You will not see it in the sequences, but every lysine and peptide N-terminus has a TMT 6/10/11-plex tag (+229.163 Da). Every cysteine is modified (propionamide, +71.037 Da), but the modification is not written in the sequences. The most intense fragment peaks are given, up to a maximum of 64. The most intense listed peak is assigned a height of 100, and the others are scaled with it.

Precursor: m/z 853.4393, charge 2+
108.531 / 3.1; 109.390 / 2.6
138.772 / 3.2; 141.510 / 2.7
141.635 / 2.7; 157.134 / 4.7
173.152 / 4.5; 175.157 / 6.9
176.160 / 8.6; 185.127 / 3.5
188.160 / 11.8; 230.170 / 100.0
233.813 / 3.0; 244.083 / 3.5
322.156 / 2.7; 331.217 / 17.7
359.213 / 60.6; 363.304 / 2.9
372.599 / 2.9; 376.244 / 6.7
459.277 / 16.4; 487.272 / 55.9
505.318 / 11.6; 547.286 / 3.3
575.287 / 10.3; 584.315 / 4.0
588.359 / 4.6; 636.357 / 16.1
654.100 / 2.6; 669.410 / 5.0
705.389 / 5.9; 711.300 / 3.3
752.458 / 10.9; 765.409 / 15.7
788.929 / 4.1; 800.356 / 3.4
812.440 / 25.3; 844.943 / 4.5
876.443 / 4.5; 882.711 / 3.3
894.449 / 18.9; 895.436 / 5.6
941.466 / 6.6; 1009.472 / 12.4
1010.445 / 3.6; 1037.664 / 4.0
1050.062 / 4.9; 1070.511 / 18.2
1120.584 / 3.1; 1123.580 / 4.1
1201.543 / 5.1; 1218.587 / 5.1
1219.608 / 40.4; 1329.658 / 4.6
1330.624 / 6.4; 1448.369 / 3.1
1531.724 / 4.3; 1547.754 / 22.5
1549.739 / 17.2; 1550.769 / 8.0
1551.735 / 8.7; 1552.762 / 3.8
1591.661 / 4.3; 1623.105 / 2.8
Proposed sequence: EQPLDEEMKE (confidence 99%)
Mods: only the fixed ones
Chemical formula: C67[13C]8H122N14[15N]2O26S
Error: -0.3 ppm
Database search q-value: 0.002
Protein's organism: Mus musculus
Termini: one end was not made by the enzyme
Peaks accounted for: {"whole tag": 230.170, "a1": 331.217, "b1": 359.213, "a2": 459.277, "b2": 487.272, "y2": 505.318, "b3": 584.315, "y3": 636.357, "y4": 765.409, "b5": 812.440, "parent-NH3^2+": 844.943, "y5-H2O": 876.443, "y5": 894.449, "b6": 941.466, "y6": 1009.472, "b7": 1070.511, "b8": 1201.543, "y8": 1219.608, "y9-H2O": 1329.658, "y9-NH3": 1330.624}

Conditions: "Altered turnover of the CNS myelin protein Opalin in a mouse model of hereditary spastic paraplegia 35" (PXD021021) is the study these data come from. Organism(s): Mus musculus. Recorded for this sample: material: brain myelin; mixed conditions: wild type and FA2H knockout at 6, 13 and 17 months. The protease here was trypsin. Source instrument: LTQ Orbitrap Velos. Fragment m/z values are singly charged equivalents where a charge could be assigned, and as recorded otherwise.